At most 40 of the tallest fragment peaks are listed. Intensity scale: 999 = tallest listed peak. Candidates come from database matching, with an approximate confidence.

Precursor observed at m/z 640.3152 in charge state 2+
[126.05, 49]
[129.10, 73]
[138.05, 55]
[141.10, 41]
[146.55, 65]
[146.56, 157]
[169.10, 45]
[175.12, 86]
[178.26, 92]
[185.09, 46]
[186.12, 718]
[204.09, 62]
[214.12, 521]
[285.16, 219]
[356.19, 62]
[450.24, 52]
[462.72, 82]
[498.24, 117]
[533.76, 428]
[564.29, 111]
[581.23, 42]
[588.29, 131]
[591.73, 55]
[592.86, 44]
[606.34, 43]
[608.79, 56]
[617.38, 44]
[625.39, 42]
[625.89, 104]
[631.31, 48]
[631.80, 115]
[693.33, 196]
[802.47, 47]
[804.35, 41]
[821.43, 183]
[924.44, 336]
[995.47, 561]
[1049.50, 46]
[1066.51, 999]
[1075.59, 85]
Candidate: NVAACKENFQR
How sure: 99%
PTMs: none | Molecular formula: C53H86N18O17S | Backbone bonds with an ion: 8 of 10 | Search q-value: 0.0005 | Organism: Homo sapiens | Stretches of unproven order: N1-V2, F9-Q10
Ions assigned: y1 (175.12) | y3 (450.24) | y4 (564.29) | y5 (693.33) | y6 (821.43) | y7 (924.44) | y7 2+ (462.72) | y8 (995.47) | y8 2+ (498.24) | y9 (1066.51) | y9 2+ (533.76) | b2 (214.12) | b3 (285.16) | b4 (356.19) | a2 (186.12) | p-H2O 2+ (631.31) | p-NH3 2+ (631.80)

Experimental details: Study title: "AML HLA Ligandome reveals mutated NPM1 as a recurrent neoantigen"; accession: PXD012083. In terms of species, the sample is from Homo sapiens. The sample: clinical group: acute myeloid leukemia; extract: HLA-bound peptides (immunoprecipitation). Proteolytic digestion was not part of the sample preparation. Ion dissociation was performed by HCD.